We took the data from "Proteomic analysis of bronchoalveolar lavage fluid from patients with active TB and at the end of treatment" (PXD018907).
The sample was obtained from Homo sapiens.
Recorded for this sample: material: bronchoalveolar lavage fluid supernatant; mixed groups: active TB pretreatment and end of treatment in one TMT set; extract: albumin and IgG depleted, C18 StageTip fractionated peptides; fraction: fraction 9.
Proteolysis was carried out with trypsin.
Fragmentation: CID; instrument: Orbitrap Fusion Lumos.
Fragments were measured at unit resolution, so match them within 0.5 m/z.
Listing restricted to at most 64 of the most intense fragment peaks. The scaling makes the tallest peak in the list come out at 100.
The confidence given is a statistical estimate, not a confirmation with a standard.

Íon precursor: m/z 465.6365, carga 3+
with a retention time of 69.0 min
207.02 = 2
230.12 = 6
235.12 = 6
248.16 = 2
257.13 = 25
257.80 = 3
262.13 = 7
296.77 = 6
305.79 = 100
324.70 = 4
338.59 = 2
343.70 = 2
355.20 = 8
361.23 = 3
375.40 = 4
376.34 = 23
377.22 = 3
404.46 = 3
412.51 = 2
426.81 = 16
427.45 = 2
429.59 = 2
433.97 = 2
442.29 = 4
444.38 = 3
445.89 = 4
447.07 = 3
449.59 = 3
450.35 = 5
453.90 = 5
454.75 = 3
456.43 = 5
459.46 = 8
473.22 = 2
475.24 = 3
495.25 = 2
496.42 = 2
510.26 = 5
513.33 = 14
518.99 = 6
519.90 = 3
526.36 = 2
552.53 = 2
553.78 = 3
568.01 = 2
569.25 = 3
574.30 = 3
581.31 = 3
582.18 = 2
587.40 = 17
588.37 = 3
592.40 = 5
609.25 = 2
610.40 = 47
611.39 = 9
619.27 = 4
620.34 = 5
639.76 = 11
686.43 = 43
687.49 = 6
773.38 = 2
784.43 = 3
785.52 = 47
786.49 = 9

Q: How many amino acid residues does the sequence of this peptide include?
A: Its length is 8 residues.

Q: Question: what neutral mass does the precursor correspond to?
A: In daltons, 1393.888, from (m/z − 1.00728) × 3.

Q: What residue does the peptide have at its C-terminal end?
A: The residue is lysine (K).

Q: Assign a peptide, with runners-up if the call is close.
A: (tmt)-MLIVVPHK(tmt)
Confidence: confident

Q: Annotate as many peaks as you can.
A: 257.13 y2(2+); 305.79 y3(2+); 355.20 y4(2+); 361.23 b1; 376.34 y1; 377.22 y1 iso1; 513.33 y2; 587.40 b3; 588.37 b3 iso1; 592.40 y3-H2O; 610.40 y3; 611.39 y3 iso1; 686.43 b4; 687.49 b4 iso1; 785.52 b5; 786.49 b5 iso1